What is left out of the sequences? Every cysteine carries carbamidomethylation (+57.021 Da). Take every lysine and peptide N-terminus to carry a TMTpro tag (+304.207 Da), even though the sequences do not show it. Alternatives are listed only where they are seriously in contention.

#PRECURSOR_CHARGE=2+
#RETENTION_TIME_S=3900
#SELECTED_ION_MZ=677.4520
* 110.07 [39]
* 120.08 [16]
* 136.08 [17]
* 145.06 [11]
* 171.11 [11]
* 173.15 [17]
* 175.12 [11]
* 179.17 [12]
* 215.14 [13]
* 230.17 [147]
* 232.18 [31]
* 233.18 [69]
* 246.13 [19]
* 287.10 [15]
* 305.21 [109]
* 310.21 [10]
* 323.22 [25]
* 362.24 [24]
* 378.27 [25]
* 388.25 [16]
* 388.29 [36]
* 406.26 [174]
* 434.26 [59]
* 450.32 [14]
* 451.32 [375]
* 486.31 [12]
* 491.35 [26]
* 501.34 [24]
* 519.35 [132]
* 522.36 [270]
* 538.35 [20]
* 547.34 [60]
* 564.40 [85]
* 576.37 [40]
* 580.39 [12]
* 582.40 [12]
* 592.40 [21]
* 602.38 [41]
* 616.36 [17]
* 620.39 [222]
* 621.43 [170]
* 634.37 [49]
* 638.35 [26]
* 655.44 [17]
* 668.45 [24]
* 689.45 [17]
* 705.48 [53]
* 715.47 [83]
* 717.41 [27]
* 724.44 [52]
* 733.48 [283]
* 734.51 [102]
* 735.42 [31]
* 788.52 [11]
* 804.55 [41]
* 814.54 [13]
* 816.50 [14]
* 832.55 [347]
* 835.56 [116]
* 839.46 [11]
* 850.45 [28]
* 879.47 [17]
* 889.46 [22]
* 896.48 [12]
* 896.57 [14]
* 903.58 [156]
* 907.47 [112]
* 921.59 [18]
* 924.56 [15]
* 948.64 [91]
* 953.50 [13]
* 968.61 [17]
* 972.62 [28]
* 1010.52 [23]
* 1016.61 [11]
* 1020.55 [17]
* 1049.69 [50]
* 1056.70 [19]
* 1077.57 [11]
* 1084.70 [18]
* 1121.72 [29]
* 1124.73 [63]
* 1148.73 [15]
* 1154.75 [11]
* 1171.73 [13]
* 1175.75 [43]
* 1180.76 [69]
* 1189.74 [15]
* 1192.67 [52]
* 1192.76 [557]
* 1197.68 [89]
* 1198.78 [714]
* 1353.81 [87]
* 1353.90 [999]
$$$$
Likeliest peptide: TLTLVAK
Chance of being right: 0.99
Modified residues: only the fixed ones
Calculated monoisotopic mass: 1352.8888 Da
Explained intensity: 54%
Bonds covered: 6 of 6
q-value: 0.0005
Protein match: Ras GTPase-activating protein 1 (Rasa1, P50904)
Neutral mass: 1352.889 Da
Peak identities: 305.21 -> whole tag, 378.27 -> a1, 406.26 -> b1, 451.32 -> y1, 491.35 -> a2, 501.34 -> b2-H2O, 519.35 -> b2, 522.36 -> y2, 592.40 -> a3, 602.38 -> b3-H2O, 620.39 -> b3, 621.43 -> y3, 668.45 -> precursor-H2O^2, 705.48 -> a4, 715.47 -> b4-H2O, 733.48 -> b4, 734.51 -> y4, 804.55 -> a5, 814.54 -> b5-H2O, 832.55 -> b5, 835.56 -> y5, 903.58 -> b6, 948.64 -> y6, 1353.90 -> precursor

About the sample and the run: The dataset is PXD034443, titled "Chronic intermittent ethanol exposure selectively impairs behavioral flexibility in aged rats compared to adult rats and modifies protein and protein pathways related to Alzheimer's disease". Sampled organism(s): Rattus norvegicus. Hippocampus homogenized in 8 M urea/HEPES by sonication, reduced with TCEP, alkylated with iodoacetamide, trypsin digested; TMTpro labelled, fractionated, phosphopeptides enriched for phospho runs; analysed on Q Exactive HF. The sample: material: hippocampus; time: young adult (8 weeks old at start); tmt mix: ethanol gavage and water gavage rats; fraction: 19. The peptides result from digestion with trypsin. Acquired on Q Exactive HF.